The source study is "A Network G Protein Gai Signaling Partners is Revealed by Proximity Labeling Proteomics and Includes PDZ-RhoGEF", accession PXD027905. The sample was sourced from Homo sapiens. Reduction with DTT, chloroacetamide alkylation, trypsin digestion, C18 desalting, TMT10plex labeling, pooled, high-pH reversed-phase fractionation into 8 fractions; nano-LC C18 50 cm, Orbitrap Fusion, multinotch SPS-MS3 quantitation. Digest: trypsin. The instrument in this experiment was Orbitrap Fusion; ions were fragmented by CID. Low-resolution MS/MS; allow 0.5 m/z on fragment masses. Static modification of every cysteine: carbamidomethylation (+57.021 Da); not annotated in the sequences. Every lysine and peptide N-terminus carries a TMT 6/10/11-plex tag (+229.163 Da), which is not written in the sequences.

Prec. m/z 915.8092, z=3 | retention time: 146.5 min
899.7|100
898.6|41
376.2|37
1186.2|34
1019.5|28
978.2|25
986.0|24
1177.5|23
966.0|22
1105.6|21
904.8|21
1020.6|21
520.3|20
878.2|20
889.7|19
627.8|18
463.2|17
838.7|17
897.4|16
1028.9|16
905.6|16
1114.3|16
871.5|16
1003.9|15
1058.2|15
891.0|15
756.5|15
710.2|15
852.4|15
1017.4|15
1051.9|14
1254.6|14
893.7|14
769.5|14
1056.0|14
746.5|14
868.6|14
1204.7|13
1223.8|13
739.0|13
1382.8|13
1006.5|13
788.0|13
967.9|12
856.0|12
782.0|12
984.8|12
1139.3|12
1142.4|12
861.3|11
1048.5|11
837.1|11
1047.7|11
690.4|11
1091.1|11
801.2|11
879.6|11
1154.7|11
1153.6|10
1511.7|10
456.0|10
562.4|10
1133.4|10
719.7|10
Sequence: YVDIFCLLEESQNNTGLGSK [90%]
Modified residues: only the fixed ones
Elemental formula: C115[13C]8H195N27[15N]2O39S
Error: -1.4 ppm
Intensity explained: 18%
Bond coverage: 8 of 19
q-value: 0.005
Species: Homo sapiens
Measured neutral mass: 2744.406 Da
Order not fixed by the main ion series: Y1-E9, S11-Q12, G16-L17
Fragment matches: y1 at 376.2; y2 at 463.2; y3 at 520.3; y5 at 690.4; b10 2+ at 756.5; b14 2+ at 978.2; y8 at 1019.5; y8 isotope at 1020.6; b9 at 1382.8; b10 at 1511.7